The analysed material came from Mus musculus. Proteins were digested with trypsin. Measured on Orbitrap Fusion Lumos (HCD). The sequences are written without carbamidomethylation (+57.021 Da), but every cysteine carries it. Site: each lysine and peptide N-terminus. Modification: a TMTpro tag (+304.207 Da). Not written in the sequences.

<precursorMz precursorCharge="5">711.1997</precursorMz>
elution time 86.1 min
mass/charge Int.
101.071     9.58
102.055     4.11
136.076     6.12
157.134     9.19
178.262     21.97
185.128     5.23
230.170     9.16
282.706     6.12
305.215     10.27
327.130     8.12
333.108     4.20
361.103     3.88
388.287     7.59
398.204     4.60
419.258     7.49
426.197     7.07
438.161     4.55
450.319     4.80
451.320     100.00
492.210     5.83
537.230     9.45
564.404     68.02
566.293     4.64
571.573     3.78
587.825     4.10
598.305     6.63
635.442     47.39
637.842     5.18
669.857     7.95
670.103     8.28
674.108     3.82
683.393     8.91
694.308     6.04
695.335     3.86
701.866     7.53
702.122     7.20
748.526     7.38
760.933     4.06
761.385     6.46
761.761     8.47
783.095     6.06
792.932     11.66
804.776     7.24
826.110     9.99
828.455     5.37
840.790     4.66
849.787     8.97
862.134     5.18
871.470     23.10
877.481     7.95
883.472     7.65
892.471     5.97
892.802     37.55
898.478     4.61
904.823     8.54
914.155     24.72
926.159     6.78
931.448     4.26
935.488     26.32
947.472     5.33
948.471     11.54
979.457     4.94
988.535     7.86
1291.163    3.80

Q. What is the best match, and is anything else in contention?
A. NM(+15.99)EQTIKDLQHRLDEAEQIALK - 0.99

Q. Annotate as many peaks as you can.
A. immonium Q at 101.071, immonium E at 102.055, internal IA-CO at 157.134, internal IA at 185.128, y2^2+ at 282.706, tag ion at 305.215, b1 at 419.258, y1 at 451.320, y2 at 564.404, b2 at 566.293, y3 at 635.442, b3 at 695.335, y4 at 748.526, b14^3+ at 783.095, b8^2+ at 792.932, b15^3+ at 826.110, b16^3+ at 849.787, b17^3+ at 892.802, b18^3+ at 935.488

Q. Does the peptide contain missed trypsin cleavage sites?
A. 2, C-terminal to K7 and R12.

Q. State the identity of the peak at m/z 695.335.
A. m/z: 695.335 | Ion: b3 | Description: the first 3 residues (NME), charge 1+